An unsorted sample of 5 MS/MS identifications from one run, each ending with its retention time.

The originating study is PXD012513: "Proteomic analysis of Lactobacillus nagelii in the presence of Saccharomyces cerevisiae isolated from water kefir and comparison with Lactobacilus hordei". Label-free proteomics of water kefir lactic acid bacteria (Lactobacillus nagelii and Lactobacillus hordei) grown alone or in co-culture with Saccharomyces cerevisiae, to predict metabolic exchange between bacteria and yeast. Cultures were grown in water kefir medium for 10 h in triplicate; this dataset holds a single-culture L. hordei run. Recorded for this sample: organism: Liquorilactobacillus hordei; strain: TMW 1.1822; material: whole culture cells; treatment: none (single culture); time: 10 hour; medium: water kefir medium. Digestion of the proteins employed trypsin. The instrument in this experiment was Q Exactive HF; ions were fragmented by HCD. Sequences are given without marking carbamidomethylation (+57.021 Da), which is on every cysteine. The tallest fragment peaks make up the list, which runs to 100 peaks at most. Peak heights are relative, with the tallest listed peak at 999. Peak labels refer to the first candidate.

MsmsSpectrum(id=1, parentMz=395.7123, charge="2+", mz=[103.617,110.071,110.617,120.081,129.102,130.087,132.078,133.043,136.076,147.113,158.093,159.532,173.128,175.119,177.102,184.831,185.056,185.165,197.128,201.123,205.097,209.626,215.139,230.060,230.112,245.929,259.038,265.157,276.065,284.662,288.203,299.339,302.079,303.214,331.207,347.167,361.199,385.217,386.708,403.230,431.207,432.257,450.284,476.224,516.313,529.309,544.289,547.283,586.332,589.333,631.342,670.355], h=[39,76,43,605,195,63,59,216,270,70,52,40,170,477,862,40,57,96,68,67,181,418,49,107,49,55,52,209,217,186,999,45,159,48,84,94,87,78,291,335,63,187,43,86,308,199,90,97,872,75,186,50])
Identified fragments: {"imm(F)": 120.081, "y(1)-NH3": 158.093, "y(1)": 175.119, "a(2)": 177.102, "b(2)": 205.097, "y(5)²⁺": 265.157, "y(6)-H2O²⁺": 284.662, "y(3)": 331.207, "precursor-H2O²⁺": 386.708, "y(4)": 432.257, "y(5)": 529.309, "y(6)": 586.332}
Peptide call: GFGPTGVR - 99%
RT (min): 41.4

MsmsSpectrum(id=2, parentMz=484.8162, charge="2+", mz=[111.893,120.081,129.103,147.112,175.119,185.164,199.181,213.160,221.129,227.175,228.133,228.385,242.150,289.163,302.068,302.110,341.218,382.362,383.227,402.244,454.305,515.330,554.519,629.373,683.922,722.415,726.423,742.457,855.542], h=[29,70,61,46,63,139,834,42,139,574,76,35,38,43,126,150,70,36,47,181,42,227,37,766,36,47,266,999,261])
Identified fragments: {"y(1)": 175.119, "a(2)": 199.181, "b(2)": 227.175, "internal IN": 228.133, "y(2)": 289.163, "internal LIN": 341.218, "y(3)": 402.244, "b(4)": 454.305, "y(4)": 515.330, "y(5)": 629.373, "y(6)": 742.457, "y(7)": 855.542}
Peptide call: ILINILNR - 99%
RT (min): 88.2

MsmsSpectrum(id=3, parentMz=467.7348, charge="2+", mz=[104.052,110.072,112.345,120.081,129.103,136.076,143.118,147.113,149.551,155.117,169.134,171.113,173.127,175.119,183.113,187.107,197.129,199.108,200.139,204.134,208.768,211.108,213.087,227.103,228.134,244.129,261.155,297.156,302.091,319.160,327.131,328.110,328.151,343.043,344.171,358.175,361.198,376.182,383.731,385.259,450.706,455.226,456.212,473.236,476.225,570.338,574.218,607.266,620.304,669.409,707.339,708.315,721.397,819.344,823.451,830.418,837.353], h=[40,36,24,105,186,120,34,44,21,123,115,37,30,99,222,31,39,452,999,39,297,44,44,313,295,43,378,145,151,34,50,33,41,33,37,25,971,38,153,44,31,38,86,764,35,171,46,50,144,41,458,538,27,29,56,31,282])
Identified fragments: {"imm(F)": 120.081, "y(1)-H2O": 129.103, "y(1)": 147.113, "a(2)": 200.139, "b(2)-NH3": 211.108, "internal PD": 213.087, "b(2)": 228.134, "y(2)-NH3": 244.129, "y(2)": 261.155, "b(3)-H2O": 297.156, "internal PDN": 327.131, "y(3)-H2O": 358.175, "y(3)": 376.182, "y(4)-H2O": 455.226, "y(4)-NH3": 456.212, "y(4)": 473.236, "y(5)": 620.304, "y(6)": 707.339}
Peptide call: NLSFPDNK - 99%
RT (min): 50.9

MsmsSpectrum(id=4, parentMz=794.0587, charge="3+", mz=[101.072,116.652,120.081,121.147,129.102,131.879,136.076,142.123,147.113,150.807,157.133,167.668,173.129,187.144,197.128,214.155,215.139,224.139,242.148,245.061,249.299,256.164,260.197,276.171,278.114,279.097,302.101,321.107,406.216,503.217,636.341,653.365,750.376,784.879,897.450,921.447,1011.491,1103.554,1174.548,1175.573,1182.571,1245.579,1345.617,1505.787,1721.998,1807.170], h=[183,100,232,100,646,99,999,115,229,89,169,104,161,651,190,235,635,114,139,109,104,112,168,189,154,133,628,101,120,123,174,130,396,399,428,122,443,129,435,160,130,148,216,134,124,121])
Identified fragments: {"imm(Q)": 101.072, "imm(F)": 120.081, "y(1)-H2O": 129.102, "imm(Y)": 136.076, "y(1)": 147.113, "a(2)": 187.144, "b(2)-H2O": 197.128, "b(2)": 215.139, "y(2)": 260.197, "internal FK": 276.171, "internal YN": 278.114, "y(5)": 636.341, "b(5)": 653.365, "y(6)": 750.376, "y(7)": 897.450, "y(8)": 1011.491, "y(9)": 1174.548, "y(10)": 1245.579}
Peptide call: LTFKYPQQEAYNFNNFDLK - 99%
RT (min): 91.8

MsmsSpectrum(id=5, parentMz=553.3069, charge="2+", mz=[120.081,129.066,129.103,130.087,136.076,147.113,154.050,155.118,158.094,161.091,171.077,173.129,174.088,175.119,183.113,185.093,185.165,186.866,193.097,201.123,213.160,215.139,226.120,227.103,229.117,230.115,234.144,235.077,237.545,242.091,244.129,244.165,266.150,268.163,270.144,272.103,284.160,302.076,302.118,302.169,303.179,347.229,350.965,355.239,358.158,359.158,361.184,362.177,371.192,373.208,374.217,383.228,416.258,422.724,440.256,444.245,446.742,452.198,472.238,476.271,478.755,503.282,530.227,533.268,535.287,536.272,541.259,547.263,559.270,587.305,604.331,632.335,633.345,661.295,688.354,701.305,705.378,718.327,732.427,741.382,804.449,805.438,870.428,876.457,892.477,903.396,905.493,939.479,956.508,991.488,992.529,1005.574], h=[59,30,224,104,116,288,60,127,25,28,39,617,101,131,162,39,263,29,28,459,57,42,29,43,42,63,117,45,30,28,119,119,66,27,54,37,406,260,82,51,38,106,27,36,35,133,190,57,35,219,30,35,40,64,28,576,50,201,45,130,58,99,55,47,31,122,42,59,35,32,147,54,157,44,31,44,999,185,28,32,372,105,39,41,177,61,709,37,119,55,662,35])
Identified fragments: {"y(1)-H2O": 129.103, "y(1)-NH3": 130.087, "y(1)": 147.113, "a(2)": 173.129, "b(2)-H2O": 183.113, "b(2)": 201.123, "internal TQ": 230.115, "y(2)": 234.144, "b(3)-H2O": 284.160, "b(3)": 302.169, "y(3)": 347.229, "internal TQE": 359.158, "internal QEL": 371.192, "b(4)-H2O": 383.228, "y(8)-H2O²⁺": 444.245, "internal TQEL": 472.238, "y(4)": 476.271, "y(5)-NH3": 587.305, "y(5)": 604.331, "y(6)-NH3": 688.354, "y(6)": 705.378, "b(7)-H2O": 741.382, "y(7)": 804.449, "y(8)": 905.493, "y(9)": 992.529}
Peptide call: ISTVTQELSK - 99%
RT (min): 48.4